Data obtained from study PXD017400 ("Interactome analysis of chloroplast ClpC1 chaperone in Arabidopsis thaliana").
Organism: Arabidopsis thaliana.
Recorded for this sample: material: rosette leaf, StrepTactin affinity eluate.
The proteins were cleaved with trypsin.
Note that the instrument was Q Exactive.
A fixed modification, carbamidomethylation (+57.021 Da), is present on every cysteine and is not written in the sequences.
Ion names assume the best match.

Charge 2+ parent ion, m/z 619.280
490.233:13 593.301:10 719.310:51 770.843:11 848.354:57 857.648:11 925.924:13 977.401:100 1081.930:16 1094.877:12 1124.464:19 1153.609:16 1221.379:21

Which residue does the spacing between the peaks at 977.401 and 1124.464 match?
A difference of 147.063 is observed; it matches phenylalanine (F), residue mass 147.068.

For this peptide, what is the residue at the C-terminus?
R = arginine.

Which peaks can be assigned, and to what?
719.310 -> y6; 848.354 -> y7; 977.401 -> y8; 1124.464 -> y9

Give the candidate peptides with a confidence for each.
LFEEGGDWER (99%)

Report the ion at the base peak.
m/z 977.401: y8, the last 8 residues (EEGGDWER), charge 1+.

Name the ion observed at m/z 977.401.
You are looking at y8 at m/z 977.401, which corresponds to the last 8 residues (EEGGDWER), charge 1+.

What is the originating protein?
26S proteasome non-ATPase regulatory subunit 6 homolog (RPN7, Q93Y35), residues 165 to 174.

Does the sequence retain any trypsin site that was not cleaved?
Count: 0.